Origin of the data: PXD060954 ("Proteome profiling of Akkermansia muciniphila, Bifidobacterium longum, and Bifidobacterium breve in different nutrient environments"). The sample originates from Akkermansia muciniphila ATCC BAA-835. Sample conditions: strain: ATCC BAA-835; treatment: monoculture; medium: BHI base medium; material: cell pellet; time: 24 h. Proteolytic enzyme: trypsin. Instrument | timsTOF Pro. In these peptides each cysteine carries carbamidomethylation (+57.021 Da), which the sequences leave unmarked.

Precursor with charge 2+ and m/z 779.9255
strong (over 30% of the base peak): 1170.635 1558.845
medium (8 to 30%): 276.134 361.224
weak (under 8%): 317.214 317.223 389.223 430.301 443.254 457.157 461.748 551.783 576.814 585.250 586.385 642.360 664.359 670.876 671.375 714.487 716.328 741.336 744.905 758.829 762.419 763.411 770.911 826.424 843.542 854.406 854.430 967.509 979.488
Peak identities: 317.21 is y3 +IGK, 430.30 is y4 +L, 586.39 is y6 +GV, 714.49 is y7 +K, 843.54 is y8 +E, 1170.64 is y11 +PDD, 642.36 is y12++ +L, 670.88 is y13++ +G, 276.13 is b3 +AFG, 389.22 is b4 +L, 716.33 is b7 +PDD, 576.81 is y11-H2O++, 361.22 is a4, 770.91 is parent-H2O++, 1558.85 is parent, 457.16 is int PDDE, 585.25 is int PDDEK, 671.38 is y13++ M+1
Proposed peptide: AFGLPDDEKGVLIGK, secure, 99%
Chemical formula: C71H115N17O22
Precursor mass error: -2.4 ppm
Explained intensity: 89%
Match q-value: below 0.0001
Protein: 2-alkenal reductase (Amuc_0669, B2UPX1)
Location: 271-285
Species: Akkermansia muciniphila
Observed mass: 1557.836 Da
Order not shown by the fragments: A1-F2, P5-D7, G10-V11, I13-K15